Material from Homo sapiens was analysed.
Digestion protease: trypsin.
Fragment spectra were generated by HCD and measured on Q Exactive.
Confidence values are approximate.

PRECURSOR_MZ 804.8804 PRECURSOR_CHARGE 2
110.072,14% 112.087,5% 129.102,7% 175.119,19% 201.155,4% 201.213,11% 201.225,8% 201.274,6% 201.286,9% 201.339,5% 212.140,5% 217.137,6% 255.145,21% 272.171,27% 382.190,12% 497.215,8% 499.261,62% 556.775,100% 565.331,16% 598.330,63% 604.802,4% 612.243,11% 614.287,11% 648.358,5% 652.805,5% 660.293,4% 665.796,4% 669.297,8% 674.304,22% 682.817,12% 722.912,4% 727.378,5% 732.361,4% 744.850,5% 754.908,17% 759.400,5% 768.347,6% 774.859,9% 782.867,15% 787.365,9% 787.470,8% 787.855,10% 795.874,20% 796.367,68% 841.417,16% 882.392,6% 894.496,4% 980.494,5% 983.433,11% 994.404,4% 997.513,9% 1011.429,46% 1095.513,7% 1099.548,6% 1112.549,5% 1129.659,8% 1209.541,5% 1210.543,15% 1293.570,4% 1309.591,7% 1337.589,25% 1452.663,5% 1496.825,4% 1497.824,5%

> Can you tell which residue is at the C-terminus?
Arginine, i.e. R.

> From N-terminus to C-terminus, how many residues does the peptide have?
13 residues.

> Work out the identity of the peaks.
175.119 y1 +R, 272.171 y2 +P, 598.330 y5 +PTQ, 727.378 y6 +E, 841.417 y7 +N, 997.513 y8 +R, 499.261 y8 2+, 1112.549 y9 +N[+0.9840], 556.775 y9 2+, 614.287 y10 2+ +D, 682.817 y11 2+ +H, 382.190 b3 +MLH, 497.215 b4 +D, 612.243 b5 +N[+0.9840], 768.347 b6 +R, 882.392 b7 +N, 1011.429 b8 +E, 1209.541 b10 +PT, 1337.589 b11 +Q, 669.297 b11 2+, 255.145 y2-NH3, 980.494 y8-NH3, 1095.513 y9-NH3, 1210.543 y10-NH3, 674.304 y11-NH3 2+, 994.404 b8-NH3, 660.293 b11-H2O 2+, 217.137 a2, 983.433 a8, 1309.591 a11, 795.874 precursor-H2O 2+, 796.367 precursor-NH3 2+, 110.072 imm(H), 112.087 imm(R-NH3)

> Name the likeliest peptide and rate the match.
1) MLHDN[+0.9840]RNEPTQPR | high

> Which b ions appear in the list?
b3, b4, b5, b6, b7, b8, b10 and b11.

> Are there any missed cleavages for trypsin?
No cut occurred after R6, so the count is 1.

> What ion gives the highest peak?
m/z 556.775 = y9 2+; the last 9 residues (NRNEPTQPR), charge 2+.

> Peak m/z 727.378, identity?
Ion: y6. m/z: 727.378. Corresponds to the last 6 residues (EPTQPR), charge 1+.